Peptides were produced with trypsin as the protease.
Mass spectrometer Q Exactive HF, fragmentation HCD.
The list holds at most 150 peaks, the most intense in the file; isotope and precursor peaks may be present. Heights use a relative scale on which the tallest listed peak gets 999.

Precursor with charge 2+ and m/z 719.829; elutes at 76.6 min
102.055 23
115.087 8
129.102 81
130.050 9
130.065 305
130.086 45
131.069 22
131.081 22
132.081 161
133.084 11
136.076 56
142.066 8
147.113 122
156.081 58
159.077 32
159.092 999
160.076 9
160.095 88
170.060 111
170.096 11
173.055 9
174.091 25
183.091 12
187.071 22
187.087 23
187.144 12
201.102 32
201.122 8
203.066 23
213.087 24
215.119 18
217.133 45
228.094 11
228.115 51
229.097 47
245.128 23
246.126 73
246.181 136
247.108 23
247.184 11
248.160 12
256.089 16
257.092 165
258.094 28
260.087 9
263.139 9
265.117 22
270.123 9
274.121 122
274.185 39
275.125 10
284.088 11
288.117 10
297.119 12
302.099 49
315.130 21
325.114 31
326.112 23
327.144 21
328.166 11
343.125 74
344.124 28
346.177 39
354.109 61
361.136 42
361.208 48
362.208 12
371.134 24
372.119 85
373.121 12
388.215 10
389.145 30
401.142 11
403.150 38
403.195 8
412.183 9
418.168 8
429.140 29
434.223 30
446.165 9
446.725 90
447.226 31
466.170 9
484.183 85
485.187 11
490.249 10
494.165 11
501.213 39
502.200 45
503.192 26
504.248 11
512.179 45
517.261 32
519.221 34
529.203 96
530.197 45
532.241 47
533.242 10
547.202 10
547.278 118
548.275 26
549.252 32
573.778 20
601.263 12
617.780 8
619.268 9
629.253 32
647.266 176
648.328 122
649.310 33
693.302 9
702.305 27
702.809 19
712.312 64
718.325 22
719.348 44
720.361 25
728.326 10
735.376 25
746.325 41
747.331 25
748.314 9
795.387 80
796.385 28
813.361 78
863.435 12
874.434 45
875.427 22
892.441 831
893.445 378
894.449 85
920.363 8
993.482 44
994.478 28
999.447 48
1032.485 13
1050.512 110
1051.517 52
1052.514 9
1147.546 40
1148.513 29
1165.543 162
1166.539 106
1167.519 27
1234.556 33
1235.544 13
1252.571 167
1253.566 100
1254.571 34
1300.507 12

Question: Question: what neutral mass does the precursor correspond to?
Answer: Using (m/z − 1.00728) × 2, the mass is 1437.643 Da.

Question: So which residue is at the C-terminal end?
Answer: K, that is, lysine.

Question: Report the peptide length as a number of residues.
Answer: A total of 13 residues.

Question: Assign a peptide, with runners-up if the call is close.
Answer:
1. WSDGTPFTGEDVK (99%)

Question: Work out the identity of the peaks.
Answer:
147.113,y1
246.181,y2
361.208,y3
490.249,y4
547.278,y5
795.387,y7
892.441,y8
446.725,y8++
993.482,y9
1050.512,y10
1165.543,y11
1252.571,y12
274.121,b2
389.145,b3
446.165,b4
129.102,y1-H2O
130.086,y1-NH3
874.434,y8-H2O
1148.513,y11-NH3
1234.556,y12-H2O
1235.544,y12-NH3
617.780,y12-H2O++
371.134,b3-H2O
529.203,b5-H2O
246.126,a2
131.081,int. GT-CO
159.077,int. GT
173.055,int. DG
187.071,int. GE
203.066,int. SD
217.133,int. PF-CO
245.128,int. PF
260.087,int. SDG
284.088,int. GED-H2O
288.117,int. TGE
302.099,int. GED
328.166,int. TPF-H2O
346.177,int. TPF
361.136,int. SDGT
403.195,int. GTPF
447.226,int. TPFT
532.241,int. PFTGE
647.266,int. PFTGED
102.055,imm. E
159.092,imm. W
160.095,imm. W M+1
247.184,y2 M+1
275.125,b2 M+1
362.208,y3 M+1
533.242,int. PFTGE M+1
796.385,y7 M+1
893.445,y8 M+1
894.449,y8 M+2
994.478,y9 M+1
1051.517,y10 M+1
1052.514,y10 M+2
1166.539,y11 M+1
1253.566,y12 M+1
1254.571,y12 M+2

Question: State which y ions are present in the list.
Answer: y1, y2, y3, y4, y5, y7, y8, y9, y10, y11 and y12.

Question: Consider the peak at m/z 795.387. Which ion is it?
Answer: The peak at m/z 795.387 is the ion y7, which here means the last 7 residues (FTGEDVK), charge 1+.

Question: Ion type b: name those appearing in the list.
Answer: b2, b3 and b4.

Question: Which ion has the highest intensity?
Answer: m/z 159.092 is imm. W: the immonium ion of tryptophan.